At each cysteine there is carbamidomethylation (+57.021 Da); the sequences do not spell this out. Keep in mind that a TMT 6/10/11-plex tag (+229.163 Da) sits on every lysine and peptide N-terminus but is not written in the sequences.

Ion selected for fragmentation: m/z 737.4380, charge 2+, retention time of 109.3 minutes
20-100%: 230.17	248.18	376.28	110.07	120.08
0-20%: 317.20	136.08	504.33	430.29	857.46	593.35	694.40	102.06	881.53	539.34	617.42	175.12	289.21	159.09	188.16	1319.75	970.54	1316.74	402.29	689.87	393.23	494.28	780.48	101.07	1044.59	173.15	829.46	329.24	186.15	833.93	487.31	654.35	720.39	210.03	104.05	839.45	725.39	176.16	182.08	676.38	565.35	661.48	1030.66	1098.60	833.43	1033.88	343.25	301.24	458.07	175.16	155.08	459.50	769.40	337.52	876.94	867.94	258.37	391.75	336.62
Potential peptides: {"SLYTYIQK": "very strong"}
Theoretical neutral mass: 1472.8645 Da
Precursor error: -2.0 ppm
Intensity explained: 49%
Cleavages seen: 7 of 7
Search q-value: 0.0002
Protein: Receptor-type tyrosine-protein phosphatase S (Ptprs, B0V2N1)
Species: Mus musculus
Peak annotations: 101.07 is imm Q | 136.08 is imm Y | 230.17 is whole tag | 289.21 is a1 | 317.20 is b1 | 376.28 is y1 | 402.29 is a2 | 430.29 is b2 | 487.31 is y2-NH3 | 504.33 is y2 | 565.35 is a3 | 593.35 is b3 | 617.42 is y3 | 676.38 is b4-H2O | 694.40 is b4 | 780.48 is y4 | 829.46 is a5 | 839.45 is b5-H2O | 857.46 is b5 | 881.53 is y5 | 970.54 is b6 | 1044.59 is y6 | 1098.60 is b7

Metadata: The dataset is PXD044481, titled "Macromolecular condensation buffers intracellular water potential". The sample was sourced from Mus musculus. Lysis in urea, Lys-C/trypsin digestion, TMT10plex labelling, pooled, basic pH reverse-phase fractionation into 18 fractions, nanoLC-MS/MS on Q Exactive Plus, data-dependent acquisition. The sample: material: primary lung fibroblasts; tmt channels: control, hypoosmotic, hyperosmotic, low temperature, high temperature (duplicates) mixed in one run. Protease: trypsin. MS2 fragmentation method: HCD.